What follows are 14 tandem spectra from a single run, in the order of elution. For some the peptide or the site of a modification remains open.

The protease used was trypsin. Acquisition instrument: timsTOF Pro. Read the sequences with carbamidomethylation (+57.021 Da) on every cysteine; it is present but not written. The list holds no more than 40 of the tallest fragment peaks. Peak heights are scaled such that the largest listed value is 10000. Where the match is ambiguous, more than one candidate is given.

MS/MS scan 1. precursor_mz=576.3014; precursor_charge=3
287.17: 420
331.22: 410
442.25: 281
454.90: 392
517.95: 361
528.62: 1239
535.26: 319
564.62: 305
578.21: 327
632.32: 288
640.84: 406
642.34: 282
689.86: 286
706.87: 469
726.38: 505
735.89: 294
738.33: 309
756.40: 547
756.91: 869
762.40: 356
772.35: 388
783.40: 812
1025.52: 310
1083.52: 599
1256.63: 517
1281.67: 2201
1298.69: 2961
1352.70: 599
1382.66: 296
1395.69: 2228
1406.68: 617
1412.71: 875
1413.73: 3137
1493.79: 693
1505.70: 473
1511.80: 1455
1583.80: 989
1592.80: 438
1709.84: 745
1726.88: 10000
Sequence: GSAVNPVLREGNSDRR (high, 90%)
Modifications: none | Neutral mass: 1725.882 Da
What each peak is: y2 = 331.22 | y11 = 1298.69 | y12 = 1412.71 | y12^2 = 706.87 | y13 = 1511.80 | y13^2 = 756.40 | y11-H2O^2 = 640.84 | y12-NH3 = 1395.69 | y13-H2O = 1493.79 | b13-H2O^2 = 632.32 | prec = 1726.88

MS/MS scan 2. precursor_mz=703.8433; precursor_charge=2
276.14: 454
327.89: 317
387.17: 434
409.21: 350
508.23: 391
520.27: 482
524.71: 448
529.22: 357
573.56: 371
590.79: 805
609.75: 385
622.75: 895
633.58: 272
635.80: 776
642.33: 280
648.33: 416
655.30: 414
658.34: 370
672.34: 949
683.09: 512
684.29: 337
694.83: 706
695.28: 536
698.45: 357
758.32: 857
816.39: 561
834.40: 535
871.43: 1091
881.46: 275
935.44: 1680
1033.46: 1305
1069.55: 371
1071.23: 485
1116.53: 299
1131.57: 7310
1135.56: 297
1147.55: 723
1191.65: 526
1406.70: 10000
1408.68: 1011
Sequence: M[+15.9949]KPVTEMAEINK (high, 90%)
Modifications: oxidation on M1 | Neutral mass: 1405.672 Da
What each peak is: y7 = 834.40 | y8 = 935.44 | y10 = 1131.57 | b2 = 276.14 | b9 = 1033.46 | y7-H2O = 816.39 | b9-H2O^2 = 508.23

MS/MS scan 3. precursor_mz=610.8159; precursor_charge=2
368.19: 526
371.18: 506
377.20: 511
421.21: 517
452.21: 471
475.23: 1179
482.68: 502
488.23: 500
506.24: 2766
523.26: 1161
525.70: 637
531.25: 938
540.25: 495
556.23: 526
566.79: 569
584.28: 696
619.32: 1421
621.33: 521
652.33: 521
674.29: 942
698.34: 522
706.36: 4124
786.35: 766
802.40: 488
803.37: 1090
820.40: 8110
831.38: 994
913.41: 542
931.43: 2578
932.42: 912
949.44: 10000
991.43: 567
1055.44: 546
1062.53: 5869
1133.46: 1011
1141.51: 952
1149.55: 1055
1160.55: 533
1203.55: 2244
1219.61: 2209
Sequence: no confident match
Neutral mass: 1219.617 Da

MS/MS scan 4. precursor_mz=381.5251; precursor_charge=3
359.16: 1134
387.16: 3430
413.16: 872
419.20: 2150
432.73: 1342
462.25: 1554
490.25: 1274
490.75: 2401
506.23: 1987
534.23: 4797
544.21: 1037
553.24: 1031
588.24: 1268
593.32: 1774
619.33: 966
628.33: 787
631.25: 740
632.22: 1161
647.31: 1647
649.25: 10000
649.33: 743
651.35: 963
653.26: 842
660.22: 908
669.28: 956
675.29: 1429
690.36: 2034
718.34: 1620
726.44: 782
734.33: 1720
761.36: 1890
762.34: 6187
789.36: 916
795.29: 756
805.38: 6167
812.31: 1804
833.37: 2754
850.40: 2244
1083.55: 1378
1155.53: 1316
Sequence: YDDRFDLAK (high, 90%)
Modifications: none | Neutral mass: 1141.553 Da
What each peak is: y5 = 593.32 | y7^2 = 432.73 | y8^2 = 490.25 | b6 = 812.31 | b6-NH3 = 795.29

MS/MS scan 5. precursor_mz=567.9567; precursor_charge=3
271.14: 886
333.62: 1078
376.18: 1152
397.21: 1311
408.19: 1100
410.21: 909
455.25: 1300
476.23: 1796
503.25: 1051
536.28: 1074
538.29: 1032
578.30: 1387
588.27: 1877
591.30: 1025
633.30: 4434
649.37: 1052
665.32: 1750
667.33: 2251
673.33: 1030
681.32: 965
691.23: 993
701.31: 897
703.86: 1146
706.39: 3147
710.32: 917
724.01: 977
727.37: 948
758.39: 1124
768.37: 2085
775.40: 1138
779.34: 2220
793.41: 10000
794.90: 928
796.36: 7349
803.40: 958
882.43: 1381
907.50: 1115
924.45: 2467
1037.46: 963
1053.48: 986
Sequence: unassigned
Neutral mass: 1700.848 Da

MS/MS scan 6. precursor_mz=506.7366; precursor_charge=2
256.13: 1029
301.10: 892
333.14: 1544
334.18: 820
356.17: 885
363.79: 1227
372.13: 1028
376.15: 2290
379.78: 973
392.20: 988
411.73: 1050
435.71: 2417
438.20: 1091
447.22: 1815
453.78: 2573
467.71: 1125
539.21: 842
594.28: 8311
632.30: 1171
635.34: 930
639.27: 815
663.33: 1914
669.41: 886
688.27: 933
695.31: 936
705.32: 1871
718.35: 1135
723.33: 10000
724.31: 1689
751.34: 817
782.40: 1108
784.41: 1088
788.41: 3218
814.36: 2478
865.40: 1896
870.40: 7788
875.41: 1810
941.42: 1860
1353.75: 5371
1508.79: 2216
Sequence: AAFEFANDK (very high, 99%)
Modifications: none | Neutral mass: 1011.459 Da
What each peak is: y4 = 447.22 | y5 = 594.28 | y6 = 723.33 | y7 = 870.40 | y8 = 941.42 | b7 = 751.34 | y6-H2O = 705.32

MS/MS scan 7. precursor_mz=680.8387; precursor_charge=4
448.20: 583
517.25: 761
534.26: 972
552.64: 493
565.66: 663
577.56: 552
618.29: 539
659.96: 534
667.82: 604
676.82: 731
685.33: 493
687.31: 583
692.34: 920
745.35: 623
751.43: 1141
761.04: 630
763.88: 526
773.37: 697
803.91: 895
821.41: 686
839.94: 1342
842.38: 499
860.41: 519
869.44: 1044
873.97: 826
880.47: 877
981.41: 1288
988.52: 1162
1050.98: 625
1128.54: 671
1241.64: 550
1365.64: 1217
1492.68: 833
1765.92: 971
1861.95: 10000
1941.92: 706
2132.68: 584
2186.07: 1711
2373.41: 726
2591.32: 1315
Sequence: NKYQPNNPSANRDLLDEGTLYVAK (high, 90%)
Modifications: none | Neutral mass: 2719.326 Da
What each peak is: y7 = 751.43 | y8 = 880.47 | y14^2 = 803.91 | y17 = 1861.95 | y18^2 = 988.52 | y23^3 = 869.44 | b4 = 534.26 | b6 = 745.35 | y16-H2O^2 = 873.97 | b4-NH3 = 517.25 | b7-NH3 = 842.38

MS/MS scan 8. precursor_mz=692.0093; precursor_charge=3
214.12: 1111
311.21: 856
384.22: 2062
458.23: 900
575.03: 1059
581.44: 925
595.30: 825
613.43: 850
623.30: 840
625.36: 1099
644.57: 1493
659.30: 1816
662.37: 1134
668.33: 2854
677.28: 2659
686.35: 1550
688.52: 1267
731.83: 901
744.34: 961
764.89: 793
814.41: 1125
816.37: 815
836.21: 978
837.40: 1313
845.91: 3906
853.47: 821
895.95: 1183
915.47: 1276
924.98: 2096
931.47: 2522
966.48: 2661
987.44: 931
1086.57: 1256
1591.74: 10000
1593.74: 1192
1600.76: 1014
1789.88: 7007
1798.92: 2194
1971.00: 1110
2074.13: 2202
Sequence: AAAAVVEQIRAM[+15.9949]AVPCADSK (high, 90%)
Modifications: oxidation on M12 | Neutral mass: 2073.006 Da
What each peak is: y6 = 677.28 | y14 = 1591.74 | y15^2 = 845.91 | y16 = 1789.88 | y18^2 = 966.48 | y19^3 = 668.33 | b5 = 384.22 | b9 = 853.47 | y15-NH3^2 = 837.40 | prec-NH3^3 = 686.35

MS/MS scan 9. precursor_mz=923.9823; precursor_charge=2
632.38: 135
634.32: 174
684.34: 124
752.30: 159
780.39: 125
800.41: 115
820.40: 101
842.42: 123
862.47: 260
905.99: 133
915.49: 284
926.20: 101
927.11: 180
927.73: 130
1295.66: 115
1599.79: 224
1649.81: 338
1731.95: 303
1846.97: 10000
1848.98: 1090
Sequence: DRESTTPVVGEITLTTK (low, 60%)
Neutral mass: 1845.950 Da
What each peak is: y16 = 1731.95 | b15^2 = 800.41 | b12-NH3^2 = 634.32 | b13-H2O^2 = 684.34 | b16-NH3^2 = 842.42 | prec-NH3^2 = 915.49 | prec = 1846.97

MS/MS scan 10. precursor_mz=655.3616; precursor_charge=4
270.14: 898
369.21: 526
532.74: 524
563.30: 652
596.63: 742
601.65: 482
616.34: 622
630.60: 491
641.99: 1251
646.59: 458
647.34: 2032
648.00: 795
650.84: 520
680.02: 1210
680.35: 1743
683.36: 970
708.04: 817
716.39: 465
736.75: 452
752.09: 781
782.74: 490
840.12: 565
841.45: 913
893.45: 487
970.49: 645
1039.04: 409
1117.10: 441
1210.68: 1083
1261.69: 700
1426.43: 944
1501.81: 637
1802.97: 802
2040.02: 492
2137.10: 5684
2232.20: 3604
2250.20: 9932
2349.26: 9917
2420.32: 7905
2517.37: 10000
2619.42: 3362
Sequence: TPAVLVVHENRGLNPYIEDVARR (high, 90%)
Modifications: none | Neutral mass: 2617.417 Da
What each peak is: y5 = 616.34 | y17^3 = 680.02 | y18 = 2137.10 | y19 = 2250.20 | y20 = 2349.26 | y21 = 2420.32 | y21^2 = 1210.68 | y22 = 2517.37 | b3 = 270.14 | b4 = 369.21 | y7-NH3 = 841.45 | y19-H2O = 2232.20 | y19-NH3^2 = 1117.10 | prec-H2O^4 = 650.84 | y17^3 13C = 680.35

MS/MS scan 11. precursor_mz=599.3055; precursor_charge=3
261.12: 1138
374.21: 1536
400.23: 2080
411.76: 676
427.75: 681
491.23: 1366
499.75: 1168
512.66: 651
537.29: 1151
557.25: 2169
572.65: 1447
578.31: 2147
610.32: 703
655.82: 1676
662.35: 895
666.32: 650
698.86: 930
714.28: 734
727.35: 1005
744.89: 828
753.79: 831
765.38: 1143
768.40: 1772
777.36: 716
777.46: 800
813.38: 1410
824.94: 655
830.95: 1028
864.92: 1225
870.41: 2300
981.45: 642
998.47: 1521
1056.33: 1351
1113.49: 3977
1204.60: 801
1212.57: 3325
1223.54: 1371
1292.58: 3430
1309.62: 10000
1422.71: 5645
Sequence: no peptide assigned
Neutral mass: 1794.895 Da

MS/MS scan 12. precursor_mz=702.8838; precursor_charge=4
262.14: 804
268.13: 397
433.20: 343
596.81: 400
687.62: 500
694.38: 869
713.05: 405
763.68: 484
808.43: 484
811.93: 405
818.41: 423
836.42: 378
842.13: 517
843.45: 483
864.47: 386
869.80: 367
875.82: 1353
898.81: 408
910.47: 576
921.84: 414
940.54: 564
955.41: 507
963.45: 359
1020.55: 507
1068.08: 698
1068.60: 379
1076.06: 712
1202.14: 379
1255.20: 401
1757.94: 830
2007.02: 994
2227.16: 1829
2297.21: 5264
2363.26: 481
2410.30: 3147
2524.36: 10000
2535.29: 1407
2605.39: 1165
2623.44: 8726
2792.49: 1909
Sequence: not identified
Neutral mass: 2807.506 Da

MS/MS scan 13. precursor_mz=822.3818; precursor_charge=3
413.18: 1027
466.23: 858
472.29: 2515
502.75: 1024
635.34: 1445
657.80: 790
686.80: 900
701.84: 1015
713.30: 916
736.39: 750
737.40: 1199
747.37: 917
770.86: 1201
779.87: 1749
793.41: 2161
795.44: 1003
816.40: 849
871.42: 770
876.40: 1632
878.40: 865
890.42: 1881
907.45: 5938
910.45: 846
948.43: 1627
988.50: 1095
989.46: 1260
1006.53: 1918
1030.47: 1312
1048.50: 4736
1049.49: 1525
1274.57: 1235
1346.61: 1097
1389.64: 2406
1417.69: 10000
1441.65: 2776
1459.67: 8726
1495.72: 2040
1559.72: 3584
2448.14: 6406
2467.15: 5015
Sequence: KDGEAFVEATPENAVNGTYPLSR (high, 90%)
Modifications: none | Neutral mass: 2464.124 Da
What each peak is: y4 = 472.29 | y5 = 635.34 | y6 = 736.39 | y7 = 793.41 | y8 = 907.45 | y9 = 1006.53 | y13 = 1417.69 | b7 = 747.37 | b8 = 876.40 | b10 = 1048.50 | b12 = 1274.57 | b14 = 1459.67 | b15^2 = 779.87 | y8-NH3 = 890.42 | y9-H2O = 988.50 | b10-H2O = 1030.47 | b14-H2O = 1441.65 | b15-H2O^2 = 770.86 | prec-H2O^3 = 816.40

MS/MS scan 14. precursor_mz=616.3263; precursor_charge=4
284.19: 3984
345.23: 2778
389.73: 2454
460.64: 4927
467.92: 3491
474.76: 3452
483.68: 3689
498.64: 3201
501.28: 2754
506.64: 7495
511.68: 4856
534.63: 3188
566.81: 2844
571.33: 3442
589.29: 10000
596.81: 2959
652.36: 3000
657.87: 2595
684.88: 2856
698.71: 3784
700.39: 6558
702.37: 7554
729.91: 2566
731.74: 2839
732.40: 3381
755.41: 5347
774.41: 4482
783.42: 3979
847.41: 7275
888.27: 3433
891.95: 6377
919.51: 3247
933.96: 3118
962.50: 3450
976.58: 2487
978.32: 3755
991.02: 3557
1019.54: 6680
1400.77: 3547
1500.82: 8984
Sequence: TPAVLVVHENRGLNPYIEDVAR (high, 90%)
Modifications: none | Neutral mass: 2461.276 Da
What each peak is: y3 = 345.23 | y5 = 589.29 | y6 = 702.37 | y8 = 962.50 | y15^2 = 891.95 | y17^2 = 991.02 | y18^3 = 698.71 | y19^3 = 731.74 | y20^3 = 755.41 | y20^4 = 566.81 | b14 = 1500.82